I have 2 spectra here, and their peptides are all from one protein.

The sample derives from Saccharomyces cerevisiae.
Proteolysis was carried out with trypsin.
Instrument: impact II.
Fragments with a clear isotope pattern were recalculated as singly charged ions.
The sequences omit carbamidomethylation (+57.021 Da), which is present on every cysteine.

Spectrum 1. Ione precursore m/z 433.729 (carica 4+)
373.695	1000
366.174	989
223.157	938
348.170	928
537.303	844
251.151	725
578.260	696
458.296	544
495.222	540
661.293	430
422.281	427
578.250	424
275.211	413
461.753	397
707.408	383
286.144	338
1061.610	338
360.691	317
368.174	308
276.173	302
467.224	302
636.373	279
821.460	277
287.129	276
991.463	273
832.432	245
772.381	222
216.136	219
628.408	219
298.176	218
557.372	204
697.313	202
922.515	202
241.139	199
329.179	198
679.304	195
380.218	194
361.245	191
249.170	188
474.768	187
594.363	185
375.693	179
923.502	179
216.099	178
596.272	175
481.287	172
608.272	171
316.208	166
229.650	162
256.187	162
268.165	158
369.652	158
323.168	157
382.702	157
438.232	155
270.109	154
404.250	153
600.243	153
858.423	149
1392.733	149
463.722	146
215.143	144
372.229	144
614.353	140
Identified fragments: 275.21 [y2], 422.28 [y3], 537.30 [y4], 636.37 [y5], 707.41 [y6], 821.46 [y7], 922.52 [y8], 461.75 [y8 2+], 251.15 [b2], 366.17 [b3], 495.22 [b4], 596.27 [b5], 697.31 [b6], 348.17 [b3-H2O], 578.26 [b5-H2O], 679.30 [b6-H2O], 223.16 [a2], 467.22 [a4], 216.10 [TN internal], 276.17 [FK internal]
Sequences that fit:
1. HLDETTITNAVDFKK [99%]

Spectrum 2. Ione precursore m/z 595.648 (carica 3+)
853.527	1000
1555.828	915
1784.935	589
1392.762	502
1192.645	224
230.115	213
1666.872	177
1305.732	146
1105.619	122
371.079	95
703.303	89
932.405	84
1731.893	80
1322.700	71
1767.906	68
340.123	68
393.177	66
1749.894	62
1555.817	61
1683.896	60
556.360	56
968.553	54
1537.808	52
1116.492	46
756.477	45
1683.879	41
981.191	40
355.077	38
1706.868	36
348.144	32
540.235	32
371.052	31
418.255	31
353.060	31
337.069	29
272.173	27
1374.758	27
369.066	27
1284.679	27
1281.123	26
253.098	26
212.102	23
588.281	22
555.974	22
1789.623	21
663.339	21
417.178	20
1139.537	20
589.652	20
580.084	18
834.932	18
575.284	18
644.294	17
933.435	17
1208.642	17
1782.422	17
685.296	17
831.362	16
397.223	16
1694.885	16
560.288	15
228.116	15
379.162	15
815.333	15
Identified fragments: 272.17 [y2], 556.36 [y5], 756.48 [y7], 853.53 [y8], 968.55 [y9], 1105.62 [y10], 1192.65 [y11], 1305.73 [y12], 1392.76 [y13], 1555.83 [y14], 1683.88 [y15], 230.12 [b2], 393.18 [b3], 932.41 [b8], 1116.49 [b10], 418.26 [y8-H2O 2+], 1374.76 [y13-H2O], 1537.81 [y14-H2O], 1666.87 [y15-NH3], 212.10 [b2-H2O], 575.28 [b5-H2O], 589.65 [precursor-H2O 3+], 1784.94 [precursor], 340.12 [SHD internal], 379.16 [QYS internal]
Sequences that fit:
1. TQYSLSHDPSLKGVPR [99%]

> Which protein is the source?
C-1-tetrahydrofolate synthase, mitochondrial (MIS1, P09440).

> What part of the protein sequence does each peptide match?
HLDETTITNAVDFKK (137-151), TQYSLSHDPSLKGVPR (908-923).

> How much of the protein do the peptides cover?
31 of 975 residues, which is 3%.